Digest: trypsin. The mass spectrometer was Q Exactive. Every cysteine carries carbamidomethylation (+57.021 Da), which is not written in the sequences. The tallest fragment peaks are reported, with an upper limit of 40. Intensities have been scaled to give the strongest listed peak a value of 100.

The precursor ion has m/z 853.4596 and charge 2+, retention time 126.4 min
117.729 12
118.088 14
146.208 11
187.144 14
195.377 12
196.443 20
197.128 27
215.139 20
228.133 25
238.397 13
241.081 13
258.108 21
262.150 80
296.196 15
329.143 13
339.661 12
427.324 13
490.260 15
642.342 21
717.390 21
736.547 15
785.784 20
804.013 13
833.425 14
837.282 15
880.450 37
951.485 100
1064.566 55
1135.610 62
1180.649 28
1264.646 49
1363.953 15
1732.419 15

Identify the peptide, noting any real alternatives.
ITVQEALAYNLIDSR (confidence 99%)

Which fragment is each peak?
187.14 a2, 197.13 b2-18, 215.14 b2, 228.13 internal VQ, 258.11 internal QE, 262.15 y2, 296.20 b3-18, 329.14 internal QEA, 490.26 y4, 642.34 b6, 717.39 y6, 880.45 y7, 951.49 y8, 1064.57 y9, 1135.61 y10, 1264.65 y11

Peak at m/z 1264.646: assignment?
Ion: y11. m/z: 1264.646. Corresponds to the last 11 residues (EALAYNLIDSR), charge 1+.

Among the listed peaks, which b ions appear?
b2 and b6.

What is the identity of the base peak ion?
The peak at m/z 951.485 belongs to y8, i.e. the last 8 residues (AYNLIDSR), charge 1+.